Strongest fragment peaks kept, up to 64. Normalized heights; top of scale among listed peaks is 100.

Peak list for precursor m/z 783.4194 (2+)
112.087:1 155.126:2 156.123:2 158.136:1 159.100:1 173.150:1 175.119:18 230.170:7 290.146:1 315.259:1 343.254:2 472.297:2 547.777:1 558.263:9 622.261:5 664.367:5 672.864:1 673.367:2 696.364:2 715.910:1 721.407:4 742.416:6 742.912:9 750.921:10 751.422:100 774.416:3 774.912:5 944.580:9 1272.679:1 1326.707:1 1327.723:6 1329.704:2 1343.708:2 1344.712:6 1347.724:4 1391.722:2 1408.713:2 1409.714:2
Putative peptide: (+229.16)-LEK(+229.16)DNAM(+15.99)DR (almost certain, 99%)
Mods: a TMT 6/10/11-plex tag on the N-terminus, a TMT 6/10/11-plex tag on K3 and oxidation on M7
Molecular formula: C59[13C]8H114N16[15N]2O22S
Matched intensity: 73%
Cleavages seen: 5 of 8
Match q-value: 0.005
Protein: Tropomyosin (A4URH3)
Observed mass: 1564.824 Da
Peak identities: 112.087 is immonium R-17 | 175.119 is y1 | 230.170 is whole tag | 290.146 is y2 | 315.259 is a1 | 343.254 is b1 | 472.297 is b2 | 547.777 is y7^2 | 558.263 is y5-64 | 622.261 is y5 | 696.364 is b8^2 | 751.422 is parent-64^2 | 774.416 is parent-18^2 | 774.912 is parent-17^2 | 944.580 is b4 | 1327.723 is b8-64 | 1391.722 is b8

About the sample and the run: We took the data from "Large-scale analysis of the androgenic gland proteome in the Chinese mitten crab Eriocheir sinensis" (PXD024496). The sample originates from Eriocheir sinensis. Sample details: material: androgenic gland. Digestion enzyme: trypsin. Run on Q Exactive HF, fragmented with HCD.